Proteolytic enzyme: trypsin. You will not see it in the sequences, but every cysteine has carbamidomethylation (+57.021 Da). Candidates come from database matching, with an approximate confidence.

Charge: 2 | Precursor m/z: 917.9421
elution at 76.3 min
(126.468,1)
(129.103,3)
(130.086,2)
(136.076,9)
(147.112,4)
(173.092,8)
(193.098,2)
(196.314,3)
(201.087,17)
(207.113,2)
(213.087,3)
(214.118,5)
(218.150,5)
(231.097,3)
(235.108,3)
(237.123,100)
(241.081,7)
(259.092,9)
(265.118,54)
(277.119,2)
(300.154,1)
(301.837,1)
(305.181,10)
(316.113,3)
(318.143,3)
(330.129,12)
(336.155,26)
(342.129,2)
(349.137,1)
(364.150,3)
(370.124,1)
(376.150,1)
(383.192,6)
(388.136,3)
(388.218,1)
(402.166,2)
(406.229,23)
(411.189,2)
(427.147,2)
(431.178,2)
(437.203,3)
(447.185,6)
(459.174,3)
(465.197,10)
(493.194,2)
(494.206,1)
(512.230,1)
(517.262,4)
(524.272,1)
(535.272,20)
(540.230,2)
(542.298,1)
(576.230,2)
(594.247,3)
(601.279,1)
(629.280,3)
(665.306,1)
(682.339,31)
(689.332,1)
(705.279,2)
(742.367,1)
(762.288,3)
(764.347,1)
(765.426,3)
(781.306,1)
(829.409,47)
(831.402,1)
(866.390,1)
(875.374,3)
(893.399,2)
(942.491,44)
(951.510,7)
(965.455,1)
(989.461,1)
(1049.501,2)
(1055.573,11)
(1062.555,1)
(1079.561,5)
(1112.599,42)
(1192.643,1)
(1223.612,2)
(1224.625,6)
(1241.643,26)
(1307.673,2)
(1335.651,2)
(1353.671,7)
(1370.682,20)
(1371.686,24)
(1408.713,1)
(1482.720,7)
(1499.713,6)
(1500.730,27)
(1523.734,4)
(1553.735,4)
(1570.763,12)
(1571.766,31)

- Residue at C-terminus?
  That is lysine (K).

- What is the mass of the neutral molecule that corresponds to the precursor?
  It is 1833.870 Da, since (m/z − 1.00728) × 2 gives that value.

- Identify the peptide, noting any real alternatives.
  TYAEEEGLLFFETSAK (confidence 0.99)

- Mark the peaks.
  {"147.112": "y1", "218.150": "y2", "305.181": "y3", "406.229": "y4", "535.272": "y5", "682.339": "y6", "829.409": "y7", "942.491": "y8", "1055.573": "y9", "1112.599": "y10", "1241.643": "y11", "1370.682": "y12", "1499.713": "y13", "1570.763": "y14", "265.118": "b2", "336.155": "b3", "465.197": "b4", "129.103": "y1-18", "130.086": "y1-17", "388.218": "y4-18", "517.262": "y5-18", "1553.735": "y14-17", "318.143": "b3-18", "447.185": "b4-18", "576.230": "b5-18", "705.279": "b6-18", "762.288": "b7-18", "875.374": "b8-18", "237.123": "a2", "437.203": "a4", "173.092": "int. AE-28", "201.087": "int. AE", "207.113": "int. YA-28", "213.087": "int. ET-18", "231.097": "int. ET", "235.108": "int. YA", "241.081": "int. EE-18", "259.092": "int. EE", "277.119": "int. FE", "300.154": "int. EGL", "316.113": "int. EEG", "330.129": "int. AEE", "364.150": "int. YAE", "370.124": "int. EEE-18", "388.136": "int. EEE", "459.174": "int. AEEE", "493.194": "int. YAEE", "136.076": "immonium Y", "1371.686": "y12 13C"}
Likely co-fragmented peptide: VNVDTDLQWGYLTGVR, charge 2, m/z 918.47; its peaks: b2 214.118, y7 765.426, y8 951.510, y9 1079.561, y10 1192.643, y11 1307.673, y12 1408.713